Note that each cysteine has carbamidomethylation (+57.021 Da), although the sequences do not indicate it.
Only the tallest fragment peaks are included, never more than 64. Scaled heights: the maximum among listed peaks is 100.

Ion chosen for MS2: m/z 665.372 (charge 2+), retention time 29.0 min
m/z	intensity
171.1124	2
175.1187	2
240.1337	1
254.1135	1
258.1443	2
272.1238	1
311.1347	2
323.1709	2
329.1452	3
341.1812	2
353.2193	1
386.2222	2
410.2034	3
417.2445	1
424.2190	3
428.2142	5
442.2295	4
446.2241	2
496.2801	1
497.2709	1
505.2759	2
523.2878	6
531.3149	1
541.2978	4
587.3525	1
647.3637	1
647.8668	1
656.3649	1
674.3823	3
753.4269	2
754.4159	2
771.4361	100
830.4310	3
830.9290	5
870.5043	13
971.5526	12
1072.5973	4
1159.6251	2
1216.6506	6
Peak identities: 175.1187 -> y1, 417.2445 -> y3, 587.3525 -> y5, 674.3823 -> y6, 771.4361 -> y7, 386.2222 -> y7(2+), 870.5043 -> y8, 971.5526 -> y9, 1072.5973 -> y10, 1159.6251 -> y11, 1216.6506 -> y12, 171.1124 -> b2, 258.1443 -> b3, 656.3649 -> b7, 753.4269 -> y7-18, 240.1337 -> b3-18, 341.1812 -> b4-18, 442.2295 -> b5-18, 541.2978 -> b6-18
Peptide candidates:
1. IGSTTVPSGILER (99%)
Formula: C57H100N16O20; Bond coverage: 10 of 12; Source protein: 3-isopropylmalate dehydrogenase (leuB, A0A0D8FWL2); Position in protein: 74-86; Species: Ferrimicrobium acidiphilum

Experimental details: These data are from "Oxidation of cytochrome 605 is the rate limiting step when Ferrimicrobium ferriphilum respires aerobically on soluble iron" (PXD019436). Source organism: Ferrimicrobium acidiphilum DSM 19497. Sample conditions: strain: DSM 19497; material: cells. The proteins had been digested by trypsin. Acquired on Orbitrap Fusion with HCD.